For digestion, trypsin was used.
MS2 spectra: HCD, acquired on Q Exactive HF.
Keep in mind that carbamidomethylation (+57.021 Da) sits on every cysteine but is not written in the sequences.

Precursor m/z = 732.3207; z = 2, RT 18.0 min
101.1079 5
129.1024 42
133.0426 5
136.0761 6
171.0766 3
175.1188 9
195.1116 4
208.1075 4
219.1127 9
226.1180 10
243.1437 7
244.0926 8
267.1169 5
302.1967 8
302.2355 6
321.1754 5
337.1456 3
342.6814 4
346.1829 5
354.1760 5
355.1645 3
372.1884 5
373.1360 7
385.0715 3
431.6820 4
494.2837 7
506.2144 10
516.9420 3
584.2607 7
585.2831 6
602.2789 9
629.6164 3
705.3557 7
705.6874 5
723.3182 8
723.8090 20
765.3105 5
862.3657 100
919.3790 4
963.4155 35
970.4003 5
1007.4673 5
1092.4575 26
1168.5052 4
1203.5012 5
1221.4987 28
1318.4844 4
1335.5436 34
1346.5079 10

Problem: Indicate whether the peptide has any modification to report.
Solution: Modifications to report: none.

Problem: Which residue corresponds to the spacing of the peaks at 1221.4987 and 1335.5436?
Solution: Peak-to-peak difference 114.0449; matches asparagine (N), residue mass 114.0429.

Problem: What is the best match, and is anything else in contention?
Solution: KNEETPCVCGNR (99%)

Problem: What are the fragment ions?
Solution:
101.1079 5 a1
129.1024 42 ?
133.0426 5 immonium C(cam)
136.0761 6 ?
171.0766 3 ?
175.1188 9 y1
195.1116 4 ?
208.1075 4 ?
219.1127 9 ?
226.1180 10 b2-NH3
243.1437 7 b2
244.0926 8 int. NE
267.1169 5 ?
302.1967 8 ?
302.2355 6 ?
321.1754 5 ?
337.1456 3 ?
342.6814 4 ?
346.1829 5 y3
354.1760 5 b3-H2O
355.1645 3 b3-NH3
372.1884 5 b3
373.1360 7 int. NEE
385.0715 3 ?
431.6820 4 y7^2
494.2837 7 ?
506.2144 10 y4
516.9420 3 ?
584.2607 7 b5-H2O
585.2831 6 ?
602.2789 9 b5
629.6164 3 ?
705.3557 7 ?
705.6874 5 ?
723.3182 8 prec-H2O^2
723.8090 20 prec-NH3^2
765.3105 5 y6
862.3657 100 y7
919.3790 4 ?
963.4155 35 y8
970.4003 5 ?
1007.4673 5 ?
1092.4575 26 y9
1168.5052 4 ?
1203.5012 5 ?
1221.4987 28 y10
1318.4844 4 ?
1335.5436 34 y11
1346.5079 10 ?

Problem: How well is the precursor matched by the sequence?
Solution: The expected m/z is 732.3219, making the error -1.7 ppm.

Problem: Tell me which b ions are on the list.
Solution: b2, b3 and b5.

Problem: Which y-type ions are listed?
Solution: y1, y3, y4, y6, y7, y8, y9, y10 and y11.